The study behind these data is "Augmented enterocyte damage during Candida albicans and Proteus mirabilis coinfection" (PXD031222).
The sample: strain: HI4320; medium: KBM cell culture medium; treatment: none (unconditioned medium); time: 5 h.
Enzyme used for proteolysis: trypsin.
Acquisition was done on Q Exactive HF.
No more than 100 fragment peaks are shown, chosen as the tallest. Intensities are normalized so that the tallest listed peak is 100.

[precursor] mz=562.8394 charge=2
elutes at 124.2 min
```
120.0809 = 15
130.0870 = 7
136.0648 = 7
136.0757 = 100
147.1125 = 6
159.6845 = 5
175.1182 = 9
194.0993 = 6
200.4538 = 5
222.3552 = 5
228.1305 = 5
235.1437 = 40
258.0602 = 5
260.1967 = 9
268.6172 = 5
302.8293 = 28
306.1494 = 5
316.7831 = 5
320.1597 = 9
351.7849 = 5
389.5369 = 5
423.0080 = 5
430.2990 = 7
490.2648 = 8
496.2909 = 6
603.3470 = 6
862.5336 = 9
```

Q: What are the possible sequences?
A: YVGYVLGIIK (confidence 99%)

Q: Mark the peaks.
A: y1-NH3 (130.0870) | immonium Y (136.0757) | y1 (147.1125) | a2 (235.1437) | y2 (260.1967) | b3 (320.1597) | y4 (430.2990) | y8 (862.5336)

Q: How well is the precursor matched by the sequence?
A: Theory gives m/z 562.8393; the error is then +0.1 ppm.

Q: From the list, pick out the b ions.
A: b3.

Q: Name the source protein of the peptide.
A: Adenylosuccinate synthetase (purA, B4F271, Proteus mirabilis), residues 259 to 268.